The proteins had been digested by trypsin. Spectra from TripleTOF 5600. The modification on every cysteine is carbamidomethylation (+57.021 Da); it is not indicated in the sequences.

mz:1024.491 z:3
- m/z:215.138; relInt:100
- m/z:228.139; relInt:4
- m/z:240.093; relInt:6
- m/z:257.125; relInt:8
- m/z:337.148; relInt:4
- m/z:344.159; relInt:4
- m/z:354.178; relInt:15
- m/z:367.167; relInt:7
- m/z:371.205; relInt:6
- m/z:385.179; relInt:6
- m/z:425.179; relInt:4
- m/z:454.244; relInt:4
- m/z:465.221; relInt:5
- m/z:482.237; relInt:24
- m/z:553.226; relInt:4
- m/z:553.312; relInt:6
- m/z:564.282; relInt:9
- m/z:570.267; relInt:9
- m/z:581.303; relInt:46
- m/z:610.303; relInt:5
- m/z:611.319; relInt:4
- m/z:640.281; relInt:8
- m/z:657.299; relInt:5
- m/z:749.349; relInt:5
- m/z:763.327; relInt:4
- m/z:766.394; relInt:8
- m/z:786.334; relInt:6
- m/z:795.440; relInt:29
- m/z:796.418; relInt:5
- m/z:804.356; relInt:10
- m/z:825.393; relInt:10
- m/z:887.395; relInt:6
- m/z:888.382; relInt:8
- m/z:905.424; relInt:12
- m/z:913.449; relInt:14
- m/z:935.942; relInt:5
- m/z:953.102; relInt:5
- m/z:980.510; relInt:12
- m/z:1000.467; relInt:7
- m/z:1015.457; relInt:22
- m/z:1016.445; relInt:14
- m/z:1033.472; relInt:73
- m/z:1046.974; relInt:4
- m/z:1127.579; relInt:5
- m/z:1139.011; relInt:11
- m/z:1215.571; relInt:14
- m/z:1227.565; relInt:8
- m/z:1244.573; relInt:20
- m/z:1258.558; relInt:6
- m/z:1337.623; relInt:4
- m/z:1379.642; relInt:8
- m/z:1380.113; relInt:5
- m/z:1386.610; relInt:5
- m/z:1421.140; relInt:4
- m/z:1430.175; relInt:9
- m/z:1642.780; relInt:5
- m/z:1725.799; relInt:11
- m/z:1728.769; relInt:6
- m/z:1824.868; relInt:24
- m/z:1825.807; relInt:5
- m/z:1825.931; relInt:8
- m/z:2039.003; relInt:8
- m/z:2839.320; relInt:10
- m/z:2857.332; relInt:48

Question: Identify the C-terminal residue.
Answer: Valine, symbol V.

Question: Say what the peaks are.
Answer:
215.138: y2 +PV
795.440: y7
980.510: y9 +GQ
1127.579: y10 +F
2039.003: y18
257.125: b2 +QQ
385.179: b3 +Q
570.267: b5 +GQ
657.299: b6 +S
804.356: b7 +F
905.424: b8 +T
1033.472: b9 +Q
1258.558: b11 +PQ
1642.780: b14 +QQQ
2857.332: b25
240.093: b2-NH3
367.167: b3-H2O
425.179: b4-NH3
553.226: b5-NH3
640.281: b6-NH3
887.395: b8-H2O
888.382: b8-NH3
1015.457: b9-H2O
1016.445: b9-NH3
2839.320: b25-H2O
344.159: QQS internal
354.178: QPQ internal
482.237: QPQQ internal
581.303: PQQQV internal

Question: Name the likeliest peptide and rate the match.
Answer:
1) QQQGQSFTQPQQQQSQSFGQPQQQVPV 99%

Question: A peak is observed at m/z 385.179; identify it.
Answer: The ion at m/z 385.179 is b3, corresponding to the first 3 residues (QQQ), charge 1+.